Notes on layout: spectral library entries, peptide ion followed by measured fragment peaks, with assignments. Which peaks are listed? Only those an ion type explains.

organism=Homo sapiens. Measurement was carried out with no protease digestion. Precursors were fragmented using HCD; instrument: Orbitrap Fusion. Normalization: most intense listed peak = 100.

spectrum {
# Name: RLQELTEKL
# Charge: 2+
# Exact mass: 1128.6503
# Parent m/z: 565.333
84.044|8 "imm(E-H2O)"
84.081|55 "imm(K-NH3)"
86.096|21 "imm(L/I)"
102.055|12 "imm(E)"
112.087|5 "imm(R-NH3)"
132.102|4 "y1+"
240.134|29 "int(EK-H2O)"
243.170|5 "y2-NH3+"
253.166|6 "b2-NH3+"
258.145|5 "int(EK)"
260.197|21 "y2+"
270.192|5 "b2+"
398.251|10 "b3+"
499.298|18 "a4+"
510.267|15 "b4-NH3+"
527.294|44 "b4+"
556.327|18 "precursor-H2O++"
612.383|11 "a5+"
640.378|28 "b5+"
713.430|17 "a6+"
723.414|18 "b6-H2O+"
741.425|34 "b6+"
842.472|48 "a7+"
852.456|7 "b7-H2O+"
853.446|5 "b7-NH3+"
870.467|100 "b7+"
998.561|9 "b8+"
}
Probability correct: 0.99

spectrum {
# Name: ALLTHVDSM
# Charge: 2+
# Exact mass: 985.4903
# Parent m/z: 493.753
86.096|100 "imm(L/I)"
104.053|9 "imm(M)"
110.071|27 "imm(H)"
150.058|23 "y1+"
157.134|92 "a2+"
185.129|46 "b2+"
209.140|8 "int(HV-CO)"
237.091|14 "y2+"
237.135|10 "int(HV)"
239.114|14 "int(TH)"
334.188|7 "int(LTH-H2O)"
338.183|5 "int(THV)"
352.162|6 "int(HVD)"
352.198|16 "int(LTH)"
451.267|7 "int(LTHV)"
453.210|5 "int(THVD)"
484.749|14 "precursor-H2O++"
588.245|10 "y5+"
635.388|4 "b6+"
689.292|16 "y6+"
750.414|13 "b7+"
784.365|7 "y7-H2O+"
802.376|54 "y7+"
819.435|4 "b8-H2O+"
837.446|16 "b8+"
}
Probability correct: 0.99

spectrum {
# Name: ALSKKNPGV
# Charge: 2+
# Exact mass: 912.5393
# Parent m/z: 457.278
84.080|29 "imm(K-NH3)"
86.096|100 "imm(L/I)"
118.086|4 "y1+"
155.081|11 "int(PG)"
157.133|92 "a2+"
175.108|4 "y2+"
185.128|24 "b2+"
216.134|15 "int(SK)"
272.160|33 "b3+"
321.701|4 "b6++"
365.216|27 "y7++"
386.203|7 "y4+"
398.737|4 "b8++"
421.759|13 "y8++"
448.272|7 "precursor-H2O++"
448.767|8 "precursor-NH3++"
514.298|15 "y5+"
642.394|18 "b6+"
711.413|6 "y7-H2O+"
712.400|6 "y7-NH3+"
729.424|56 "y7+"
}
Probability correct: 0.99